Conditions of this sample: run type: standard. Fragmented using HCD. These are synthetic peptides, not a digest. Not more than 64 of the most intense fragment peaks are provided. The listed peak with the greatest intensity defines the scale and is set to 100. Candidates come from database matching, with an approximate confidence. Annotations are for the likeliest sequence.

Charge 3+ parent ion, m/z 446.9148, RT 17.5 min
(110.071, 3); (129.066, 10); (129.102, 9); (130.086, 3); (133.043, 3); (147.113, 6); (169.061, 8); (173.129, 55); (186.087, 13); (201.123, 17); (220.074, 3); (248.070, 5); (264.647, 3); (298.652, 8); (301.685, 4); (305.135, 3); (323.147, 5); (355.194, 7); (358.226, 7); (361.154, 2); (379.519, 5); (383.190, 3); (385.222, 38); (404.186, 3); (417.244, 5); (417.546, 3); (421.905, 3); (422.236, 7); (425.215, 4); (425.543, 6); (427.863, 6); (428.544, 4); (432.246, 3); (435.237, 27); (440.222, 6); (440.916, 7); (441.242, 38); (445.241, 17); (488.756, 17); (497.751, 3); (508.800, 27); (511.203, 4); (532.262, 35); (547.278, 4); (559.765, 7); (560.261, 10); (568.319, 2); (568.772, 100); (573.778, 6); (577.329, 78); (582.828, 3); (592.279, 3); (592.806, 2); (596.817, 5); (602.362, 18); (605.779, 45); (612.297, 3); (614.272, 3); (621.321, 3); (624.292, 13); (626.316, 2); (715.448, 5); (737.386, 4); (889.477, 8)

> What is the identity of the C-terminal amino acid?
K = lysine.

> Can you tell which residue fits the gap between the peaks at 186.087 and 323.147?
The gap is 137.060, which matches histidine (H), residue mass 137.059.

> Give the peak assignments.
y1 +K 147.113, y4 +GNV 417.244, y6 +GK 602.362, y6^2+ 301.685, y7 +L 715.448, y7^2+ 358.226, y10^2+ +GMI 508.800, y11^2+ +H 577.329, y11^3+ 385.222, b2 +GQ 186.087, b3 +H 323.147, b5 +GM 511.203, b6 +I 624.292, b11^2+ 547.278, b12^2+ +V 596.817, y1-H2O 129.102, y1-NH3 130.086, b2-NH3 169.061, b3-H2O 305.135, prec-H2O^3+ 440.916, prec-NH3^3+ 441.242, imm. H 110.071

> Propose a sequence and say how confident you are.
GQHGMILGKGNVK (prob. 0.99)